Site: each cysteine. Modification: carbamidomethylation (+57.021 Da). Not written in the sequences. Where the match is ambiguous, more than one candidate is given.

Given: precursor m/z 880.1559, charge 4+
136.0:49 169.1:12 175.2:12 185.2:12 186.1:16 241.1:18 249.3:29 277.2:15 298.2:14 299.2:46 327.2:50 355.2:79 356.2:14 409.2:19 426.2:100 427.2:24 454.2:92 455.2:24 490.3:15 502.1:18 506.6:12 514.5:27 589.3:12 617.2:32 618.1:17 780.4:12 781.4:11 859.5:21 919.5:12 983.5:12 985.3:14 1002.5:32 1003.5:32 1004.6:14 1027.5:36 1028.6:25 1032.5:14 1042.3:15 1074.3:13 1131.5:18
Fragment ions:
859.5: y8
1027.5: y10 +PA
514.5: y10 2+
1074.3: y19 2+
241.1: b2 +[Gln->pyro-Glu]-QE
355.2: b3 +N
454.2: b4 +V
617.2: b5 +Y
780.4: b6 +Y
327.2: a3
426.2: a4
589.3: a5
136.0: imm Y
356.2: b3 iso1
455.2: b4 iso1
618.1: b5 iso1
1028.6: y10 iso1
Top candidate: [Gln->pyro-Glu]-QENVYYYITTLNENYHM[Oxidation]PAM[Oxidation]PAGAEEGIRK
Chance of being right: 90%
Mass error: -0.6 ppm
Matched intensity: 60%
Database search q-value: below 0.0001
Neutral mass: 3516.594 Da

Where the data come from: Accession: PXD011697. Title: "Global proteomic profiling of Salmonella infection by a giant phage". Protein digestion was performed with trypsin. Acquisition instrument: Orbitrap Fusion Lumos. Fragment masses are of low resolution, good to about 0.5 m/z.